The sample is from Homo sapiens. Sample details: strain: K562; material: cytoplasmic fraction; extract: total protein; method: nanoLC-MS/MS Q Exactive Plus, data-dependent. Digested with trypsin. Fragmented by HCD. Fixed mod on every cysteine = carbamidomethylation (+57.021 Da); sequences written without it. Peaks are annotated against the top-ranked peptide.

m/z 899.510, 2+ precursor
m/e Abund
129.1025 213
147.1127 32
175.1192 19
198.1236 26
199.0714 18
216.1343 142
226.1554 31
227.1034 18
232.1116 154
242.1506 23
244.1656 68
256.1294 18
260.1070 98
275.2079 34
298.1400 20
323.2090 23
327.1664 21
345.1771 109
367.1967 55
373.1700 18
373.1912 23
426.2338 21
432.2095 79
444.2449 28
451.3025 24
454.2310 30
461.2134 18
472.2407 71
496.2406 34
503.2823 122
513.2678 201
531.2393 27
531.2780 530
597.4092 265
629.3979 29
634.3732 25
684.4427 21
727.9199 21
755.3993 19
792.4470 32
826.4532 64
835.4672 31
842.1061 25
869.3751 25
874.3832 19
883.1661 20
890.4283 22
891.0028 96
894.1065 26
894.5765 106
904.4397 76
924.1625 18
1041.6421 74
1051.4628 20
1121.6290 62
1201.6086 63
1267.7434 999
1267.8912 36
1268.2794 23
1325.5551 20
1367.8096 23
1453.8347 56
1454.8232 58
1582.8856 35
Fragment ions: y1-H2O = 129.10, y1 = 147.11, b2-H2O = 198.12, b2 = 216.13, internal PK = 226.16, internal PE = 227.10, y2 = 275.21, internal PPK = 323.21, b3-H2O = 327.17, b3 = 345.18, b4 = 432.21, internal KESV = 444.24, internal PPKK = 451.30, a5 = 503.28, b5-H2O = 513.27, b5 = 531.28, y5 = 597.41, y11^2 = 634.37, y6 = 684.44, b15^2 = 826.45, precursor-NH3^2 = 891.00, y8 = 894.58, b8 = 904.44, y9 = 1041.64, b11 = 1201.61, y11 = 1267.74, y13 = 1453.83, y14 = 1582.89
Putative peptide: SKESVPEFPLSPPKKK (confidence 99%)
Formula: C83H136N20O24; Explained intensity: 74%; Bonds covered: 10 of 15; Protein: Stathmin (STMN1, P16949); Protein positions: 28-43; Observed mass: 1797.005 Da; Stretches of unproven order: S1-K2, P6-E7, P9-L10, P12-K14